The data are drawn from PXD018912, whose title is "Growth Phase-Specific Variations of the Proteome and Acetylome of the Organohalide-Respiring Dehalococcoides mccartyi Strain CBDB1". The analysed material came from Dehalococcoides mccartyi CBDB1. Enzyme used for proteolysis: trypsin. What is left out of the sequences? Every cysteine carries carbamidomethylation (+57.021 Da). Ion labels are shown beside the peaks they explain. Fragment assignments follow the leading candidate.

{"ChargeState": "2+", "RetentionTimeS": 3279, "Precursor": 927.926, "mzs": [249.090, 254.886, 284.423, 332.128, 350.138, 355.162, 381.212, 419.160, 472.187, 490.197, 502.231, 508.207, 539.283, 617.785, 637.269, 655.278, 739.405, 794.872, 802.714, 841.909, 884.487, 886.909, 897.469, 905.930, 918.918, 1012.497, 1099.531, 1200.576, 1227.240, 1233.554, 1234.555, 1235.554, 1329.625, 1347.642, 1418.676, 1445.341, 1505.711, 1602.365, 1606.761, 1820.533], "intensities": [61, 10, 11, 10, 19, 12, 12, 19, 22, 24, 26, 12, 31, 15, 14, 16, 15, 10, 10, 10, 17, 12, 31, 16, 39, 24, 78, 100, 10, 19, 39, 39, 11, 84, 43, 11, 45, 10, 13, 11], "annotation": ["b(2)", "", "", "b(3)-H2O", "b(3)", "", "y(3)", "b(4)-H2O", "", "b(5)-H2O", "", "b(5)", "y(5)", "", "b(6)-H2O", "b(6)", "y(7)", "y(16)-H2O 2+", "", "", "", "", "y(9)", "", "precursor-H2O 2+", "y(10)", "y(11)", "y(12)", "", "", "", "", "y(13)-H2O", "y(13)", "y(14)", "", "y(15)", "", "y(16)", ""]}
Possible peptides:
- M[+15.9949]TTSAFTSDGTTVGTSFK 99%
Modifications: oxidation on M1
Monoisotopic mass: 1853.8353 Da
Explained intensity: 70%
Backbone bonds with an ion: 11 of 17
Source protein: Conserved domain protein (cbdbA1368, A0A916NZY3)
Location: 815-832
Protein's organism: Dehalococcoides mccartyi
Measured neutral mass: 1853.837 Da
Termini: one end was not made by the enzyme
Order not shown by the fragments: M1-T2, G10-T11, T12-V13, G14-T15, S16-K18